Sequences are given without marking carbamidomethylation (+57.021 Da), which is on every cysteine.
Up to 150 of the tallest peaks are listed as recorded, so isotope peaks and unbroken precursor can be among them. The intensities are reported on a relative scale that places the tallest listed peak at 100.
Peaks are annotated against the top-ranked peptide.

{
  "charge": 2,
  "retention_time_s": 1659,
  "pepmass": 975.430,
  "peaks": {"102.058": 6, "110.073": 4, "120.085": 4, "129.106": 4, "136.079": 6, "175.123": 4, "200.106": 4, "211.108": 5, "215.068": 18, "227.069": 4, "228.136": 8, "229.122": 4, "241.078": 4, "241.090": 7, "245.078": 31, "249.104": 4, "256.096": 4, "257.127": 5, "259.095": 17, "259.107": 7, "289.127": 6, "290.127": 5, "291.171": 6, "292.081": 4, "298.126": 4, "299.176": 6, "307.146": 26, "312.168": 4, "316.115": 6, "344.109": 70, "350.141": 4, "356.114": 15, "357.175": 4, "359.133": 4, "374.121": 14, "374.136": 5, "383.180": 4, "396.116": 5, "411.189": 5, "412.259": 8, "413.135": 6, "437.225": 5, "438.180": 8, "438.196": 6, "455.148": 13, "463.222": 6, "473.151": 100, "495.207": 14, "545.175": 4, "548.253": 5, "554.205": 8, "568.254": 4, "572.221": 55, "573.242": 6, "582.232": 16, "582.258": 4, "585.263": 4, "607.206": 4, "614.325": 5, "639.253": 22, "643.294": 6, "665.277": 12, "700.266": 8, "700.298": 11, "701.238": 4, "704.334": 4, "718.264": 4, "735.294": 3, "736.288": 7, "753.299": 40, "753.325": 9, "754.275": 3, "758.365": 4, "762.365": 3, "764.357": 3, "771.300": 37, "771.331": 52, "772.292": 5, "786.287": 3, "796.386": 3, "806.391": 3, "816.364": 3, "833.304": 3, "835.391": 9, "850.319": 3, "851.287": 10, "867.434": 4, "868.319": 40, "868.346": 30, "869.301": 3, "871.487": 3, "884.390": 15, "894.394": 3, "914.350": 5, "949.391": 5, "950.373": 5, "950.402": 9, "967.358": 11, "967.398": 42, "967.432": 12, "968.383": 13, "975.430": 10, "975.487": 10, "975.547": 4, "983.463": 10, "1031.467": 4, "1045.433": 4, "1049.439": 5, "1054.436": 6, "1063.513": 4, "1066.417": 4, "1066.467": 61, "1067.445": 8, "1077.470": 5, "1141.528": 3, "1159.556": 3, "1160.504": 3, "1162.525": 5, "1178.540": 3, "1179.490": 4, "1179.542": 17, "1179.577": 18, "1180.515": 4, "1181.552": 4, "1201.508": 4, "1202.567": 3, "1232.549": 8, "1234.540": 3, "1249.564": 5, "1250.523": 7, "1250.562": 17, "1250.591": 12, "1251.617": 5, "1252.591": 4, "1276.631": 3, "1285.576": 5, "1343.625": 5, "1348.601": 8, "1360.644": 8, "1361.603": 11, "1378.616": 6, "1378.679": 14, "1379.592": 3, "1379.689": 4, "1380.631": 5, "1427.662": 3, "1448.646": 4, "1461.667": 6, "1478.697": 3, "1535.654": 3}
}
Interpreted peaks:
mz,ion
307.146,y2 +CK
438.180,y3 +M
495.207,y4 +G
582.232,y5 +S
639.253,y6 +G
753.299,y7 +N
868.319,y8 +D
967.398,y9 +V
1066.467,y10 +V
1179.542,y11 +L
1250.591,y12 +A
215.068,b2 +[Acetyl]-GD
344.109,b3 +E
473.151,b4 +E
572.221,b5 +V
700.266,b6 +Q
771.331,b7 +A
884.390,b8 +L
983.463,b9 +V
735.294,y7-H2O
736.288,y7-NH3
850.319,y8-H2O
851.287,y8-NH3
949.391,y9-H2O
950.373,y9-NH3
1049.439,y10-NH3
1162.525,y11-NH3
1360.644,y13-H2O
1361.603,y13-NH3
455.148,b4-H2O
554.205,b5-H2O
754.275,b7-NH3
1180.515,b11-NH3
316.115,a3
975.430,parent(2+)
228.136,int VQ
245.078,int DE
292.081,int MC
357.175,int EVQ
374.121,int DEE
Best candidate: [Acetyl]-GDEEVQALVVDNGSGMCK, probability 0.99
Modifications: acetylation on the N-terminus | Formula: C78H128N22O32S2 | Calculated mass: 1948.8506 Da | Explained intensity: 55% | Residues whose order the peaks leave open: G1-D2, C17-K18

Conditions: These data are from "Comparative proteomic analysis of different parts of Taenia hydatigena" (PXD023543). The specimen is from Taenia hydatigena. The protease here was trypsin. The experiment used TripleTOF 5600 as its mass spectrometer.